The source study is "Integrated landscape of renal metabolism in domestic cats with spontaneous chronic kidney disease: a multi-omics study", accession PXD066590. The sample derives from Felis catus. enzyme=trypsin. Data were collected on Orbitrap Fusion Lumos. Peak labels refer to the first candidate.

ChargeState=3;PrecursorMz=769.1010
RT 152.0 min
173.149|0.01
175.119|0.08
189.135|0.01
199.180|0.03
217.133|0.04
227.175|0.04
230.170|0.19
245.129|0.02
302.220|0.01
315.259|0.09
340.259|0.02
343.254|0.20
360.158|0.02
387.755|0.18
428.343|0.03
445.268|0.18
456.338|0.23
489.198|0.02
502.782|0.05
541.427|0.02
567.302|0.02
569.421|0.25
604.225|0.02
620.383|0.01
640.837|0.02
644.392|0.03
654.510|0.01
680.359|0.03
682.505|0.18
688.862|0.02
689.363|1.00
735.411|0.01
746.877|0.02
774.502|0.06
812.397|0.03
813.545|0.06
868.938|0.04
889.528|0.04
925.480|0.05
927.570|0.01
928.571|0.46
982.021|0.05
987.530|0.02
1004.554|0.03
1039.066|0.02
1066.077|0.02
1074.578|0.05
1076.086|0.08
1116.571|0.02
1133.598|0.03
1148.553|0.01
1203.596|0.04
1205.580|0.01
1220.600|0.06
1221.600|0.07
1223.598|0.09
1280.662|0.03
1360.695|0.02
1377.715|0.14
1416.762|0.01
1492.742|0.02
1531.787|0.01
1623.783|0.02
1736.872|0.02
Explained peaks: y(1) +R at 175.119 | y(4) +LK(tmt)E at 774.502 | y(4)++ at 387.755 | y(5) +D at 889.528 | y(5)++ at 445.268 | y(6) +D at 1004.554 | y(6)++ at 502.782 | y(7) +E at 1133.598 | y(7)++ at 567.302 | y(8) +F at 1280.662 | y(8)++ at 640.837 | y(9) +P at 1377.715 | y(9)++ at 689.363 | y(10) +D at 1492.742 | y(10)++ at 746.877 | y(11) +M at 1623.783 | y(11)++ at 812.397 | y(12) +L at 1736.872 | y(12)++ at 868.938 | y(13)++ +I at 925.480 | y(14)++ +I at 982.021 | b(1) +(tmt)-L at 343.254 | b(2) +I at 456.338 | b(3) +I at 569.421 | b(4) +L at 682.505 | b(5) +M at 813.545 | b(6) +D at 928.571 | b(10) at 1416.762 | b(11) +D at 1531.787 | y(3)-NH3 at 644.392 | y(6)-NH3 at 987.530 | y(7)-NH3 at 1116.571 | y(9)-NH3 at 1360.695 | y(9)-H2O++ at 680.359 | a(1) at 315.259 | a(2) at 428.343 | a(3) at 541.427 | a(4) at 654.510 | internal II-CO at 199.180 | internal PF-CO at 217.133 | internal II at 227.175 | internal PF at 245.129 | internal IIL at 340.259 | internal LMD at 360.158 | internal DPFE at 489.198 | internal PFEDD at 604.225 | tag ion at 230.170
Call: (tmt)-LIILMDPFEDDLK(tmt)ER
Confidence: 0.99
Explained intensity: 89%; Backbone bonds with an ion: 12 of 14; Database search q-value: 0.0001; Protein: Long-chain-fatty-acid--CoA ligase (ACSL5, A0ABI7W132); Organism: Felis catus; Precursor neutral mass: 2304.281 Da; Residues whose order the peaks leave open: L12-E14